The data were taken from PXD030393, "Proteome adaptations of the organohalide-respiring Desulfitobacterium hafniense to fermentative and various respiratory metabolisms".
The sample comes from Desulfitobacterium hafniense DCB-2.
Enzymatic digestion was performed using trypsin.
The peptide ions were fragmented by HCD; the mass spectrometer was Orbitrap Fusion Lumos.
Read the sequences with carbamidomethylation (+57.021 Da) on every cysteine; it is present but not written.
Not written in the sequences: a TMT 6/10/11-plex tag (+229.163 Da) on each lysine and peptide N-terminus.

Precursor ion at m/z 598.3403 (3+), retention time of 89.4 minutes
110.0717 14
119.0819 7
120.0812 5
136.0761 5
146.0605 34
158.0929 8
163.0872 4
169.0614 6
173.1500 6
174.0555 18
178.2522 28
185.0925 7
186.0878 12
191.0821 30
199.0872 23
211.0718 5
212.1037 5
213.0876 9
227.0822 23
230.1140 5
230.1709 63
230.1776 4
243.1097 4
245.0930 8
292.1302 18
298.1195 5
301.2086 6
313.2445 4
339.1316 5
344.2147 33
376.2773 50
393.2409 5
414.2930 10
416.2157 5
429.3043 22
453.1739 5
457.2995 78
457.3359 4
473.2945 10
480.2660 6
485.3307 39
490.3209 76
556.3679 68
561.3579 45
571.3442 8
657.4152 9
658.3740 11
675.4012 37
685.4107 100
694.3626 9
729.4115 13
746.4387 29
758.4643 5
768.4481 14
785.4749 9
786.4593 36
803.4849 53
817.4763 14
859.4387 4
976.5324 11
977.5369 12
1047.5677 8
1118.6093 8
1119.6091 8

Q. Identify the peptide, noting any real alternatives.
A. NIVETW[Trp->Kynurenin]AANANK
Confidence in the match: very likely
Not ruled out: -

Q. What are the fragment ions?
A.
int. AN-CO: 158.0929
int. AN: 186.0878
whole tag: 230.1709
int. TW[Trp->Kynurenin]: 292.1302
b1+: 344.2147
y1+: 376.2773
a2+: 429.3043
b2+: 457.2995
y2-NH3+: 473.2945
y2+: 490.3209
b3+: 556.3679
y3+: 561.3579
a4+: 657.4152
y4-NH3+: 658.3740
y4+: 675.4012
b4+: 685.4107
y5-NH3+: 729.4115
y5+: 746.4387
a5+: 758.4643
b5-H2O+: 768.4481
b5+: 786.4593
y6+: 817.4763
b6+: 976.5324
b6+ M+1: 977.5369
b7+: 1047.5677
b8+: 1118.6093
b8+ M+1: 1119.6091

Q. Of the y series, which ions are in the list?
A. y1, y2, y3, y4, y5 and y6.

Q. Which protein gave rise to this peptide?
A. Sulfite reductase, dissimilatory-type beta subunit (Dhaf_0253, B8G0Q2), residues 294 to 305.

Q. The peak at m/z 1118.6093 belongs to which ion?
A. Ion b8+ is the peak at m/z 1118.6093: the first 8 residues (NIVETWAA), charge 1+.

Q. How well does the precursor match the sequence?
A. Computed m/z 598.3368, giving +5.9 ppm error.